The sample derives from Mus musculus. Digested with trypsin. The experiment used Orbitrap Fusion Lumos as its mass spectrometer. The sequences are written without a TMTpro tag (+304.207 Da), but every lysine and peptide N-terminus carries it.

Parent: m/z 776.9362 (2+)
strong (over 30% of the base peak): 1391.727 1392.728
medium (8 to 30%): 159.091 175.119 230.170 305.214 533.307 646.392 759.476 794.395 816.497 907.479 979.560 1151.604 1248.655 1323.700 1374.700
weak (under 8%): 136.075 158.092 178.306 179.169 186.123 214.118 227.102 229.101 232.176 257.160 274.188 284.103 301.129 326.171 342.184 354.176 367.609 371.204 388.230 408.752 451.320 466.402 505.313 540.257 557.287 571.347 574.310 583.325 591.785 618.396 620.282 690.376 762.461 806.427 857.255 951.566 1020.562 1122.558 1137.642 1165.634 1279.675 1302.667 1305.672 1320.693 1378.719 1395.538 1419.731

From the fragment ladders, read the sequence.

Taking the precursor at m/z 776.9362 with its charge of 2+, we get a neutral mass of 1551.858 Da.

y ladder from the C-terminus, baseline water + proton = 19.018:
y1 175.119: +156.101 = R
y2 274.188: +99.069 = V
y3 388.230: +114.042 = N
y4 574.310: +186.080 = W
y6 794.395: +220.085 = tentatively G + Y, order unknown
y7 907.479: +113.084 = L/I
y8 1020.562: +113.083 = L/I
y9 1151.604: +131.042 = M
Gap from the last y ion to MH+: 401.26 = P with the terminal +304.21

The b-ion series, read from the N-terminus, with a start of 1.007 (one proton):
b2 533.307: +532.300 = tentatively D + L/I, or E + V, or M + P, or N + N, after taking off the terminal +304.21, order unknown
b3 646.392: +113.085 = L/I
b4 759.476: +113.084 = L/I
b5 816.497: +57.021 = G
b6 979.560: +163.063 = Y
b7 1165.634: +186.074 = W
b8 1279.675: +114.041 = N
Delta mass, final b ion to full peptide (MH+ minus water): 255.18 = tentatively R + V, order unknown

Peptide matched to the spectrum: PMILGYWNVR, computed mass 1551.856 Da. These steps cannot tell L from I.

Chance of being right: 0.99
Fragment assignments: 136.075 [immonium Y]; 158.092 [y(1)-NH3]; 159.091 [immonium W]; 175.119 [y(1)]; 186.123 [int NV-CO]; 214.118 [int NV]; 257.160 [y(2)-NH3]; 274.188 [y(2)]; 301.129 [int WN]; 305.214 [cleaved tag]; 371.204 [y(3)-NH3]; 388.230 [y(3)]; 505.313 [a(2)]; 533.307 [b(2)]; 557.287 [y(4)-NH3]; 574.310 [y(4)]; 618.396 [a(3)]; 646.392 [b(3)]; 759.476 [b(4)]; 794.395 [y(6)]; 816.497 [b(5)]; 907.479 [y(7)]; 951.566 [a(6)]; 979.560 [b(6)]; 1020.562 [y(8)]; 1137.642 [a(7)]; 1151.604 [y(9)]; 1165.634 [b(7)]; 1279.675 [b(8)]